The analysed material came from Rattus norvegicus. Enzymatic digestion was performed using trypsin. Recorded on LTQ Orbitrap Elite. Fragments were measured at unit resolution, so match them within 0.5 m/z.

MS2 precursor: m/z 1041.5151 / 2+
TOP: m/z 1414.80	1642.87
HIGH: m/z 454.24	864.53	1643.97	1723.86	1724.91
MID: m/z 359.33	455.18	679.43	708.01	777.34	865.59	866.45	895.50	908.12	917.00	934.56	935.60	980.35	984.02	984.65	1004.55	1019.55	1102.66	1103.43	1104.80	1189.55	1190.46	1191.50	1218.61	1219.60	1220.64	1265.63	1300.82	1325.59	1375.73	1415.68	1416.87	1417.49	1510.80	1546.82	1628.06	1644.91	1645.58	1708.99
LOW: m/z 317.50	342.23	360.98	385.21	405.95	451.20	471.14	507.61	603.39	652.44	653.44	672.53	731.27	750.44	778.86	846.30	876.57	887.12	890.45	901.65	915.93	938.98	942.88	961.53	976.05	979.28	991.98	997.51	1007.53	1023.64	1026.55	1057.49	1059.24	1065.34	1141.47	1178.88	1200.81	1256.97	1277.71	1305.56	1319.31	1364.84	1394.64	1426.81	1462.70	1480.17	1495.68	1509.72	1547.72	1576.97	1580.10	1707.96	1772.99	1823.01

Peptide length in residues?
19 residues long.

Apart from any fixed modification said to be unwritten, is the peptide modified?
None to report.

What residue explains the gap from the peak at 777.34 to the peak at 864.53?
The distance between the peaks is 87.19, which fits the residue mass of serine (S), 87.03.

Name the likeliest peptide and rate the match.
DVPKPMPQPIDSSSPFPKD, firm

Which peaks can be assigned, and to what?
y15 1642.87; y13 1414.80; b16 1723.86; y8 864.53; y15+i 1643.97; b16+i 1724.91; y18^2 984.02; y3 359.33; b11 1218.61; y17^2 934.56; y13^2 708.01; y11 1189.55; y13+i 1415.68; y7 777.34; y11+i 1190.46; b13-NH3 1375.73; y5 603.39; b11-H2O 1200.81; b14-NH3 1462.70; b12 1305.56; a12 1277.71; y9-H2O 961.53; y3-NH3 342.23; b8-NH3 876.57; b15 1576.97; y6-H2O 672.53